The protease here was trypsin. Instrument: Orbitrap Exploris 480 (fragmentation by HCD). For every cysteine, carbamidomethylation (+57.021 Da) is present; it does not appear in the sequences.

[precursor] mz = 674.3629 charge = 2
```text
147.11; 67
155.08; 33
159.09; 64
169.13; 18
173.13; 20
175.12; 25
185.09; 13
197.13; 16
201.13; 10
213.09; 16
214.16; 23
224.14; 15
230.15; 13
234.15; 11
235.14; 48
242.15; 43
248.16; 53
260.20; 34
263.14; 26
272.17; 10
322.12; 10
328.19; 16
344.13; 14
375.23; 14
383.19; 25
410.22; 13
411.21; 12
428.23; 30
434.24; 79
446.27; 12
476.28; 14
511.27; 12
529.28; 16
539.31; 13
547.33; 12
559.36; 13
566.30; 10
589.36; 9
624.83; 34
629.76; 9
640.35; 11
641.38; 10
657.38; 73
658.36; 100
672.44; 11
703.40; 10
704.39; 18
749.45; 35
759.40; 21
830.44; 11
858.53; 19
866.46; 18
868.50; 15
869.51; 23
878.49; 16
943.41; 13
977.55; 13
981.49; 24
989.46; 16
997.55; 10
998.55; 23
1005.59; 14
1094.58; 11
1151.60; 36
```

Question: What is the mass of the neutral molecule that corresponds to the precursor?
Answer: Taking the proton mass 1.00728 off the m/z and then multiplying by 2 gives 1346.711 Da.

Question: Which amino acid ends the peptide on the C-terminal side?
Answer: K, that is, lysine.

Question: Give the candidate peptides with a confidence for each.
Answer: VPGLDYNITDLK (prob. 0.99)

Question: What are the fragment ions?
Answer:
y1+	147.11
y2+	260.20
y3+	375.23
y4+	476.28
y5+	589.36
y6+	703.40
y7+	866.46
y8+	981.49
y9+	1094.58
y10+	1151.60
y11++	624.83
b2+	197.13
a2+	169.13
PGLD internal	383.19

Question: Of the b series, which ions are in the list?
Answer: b2.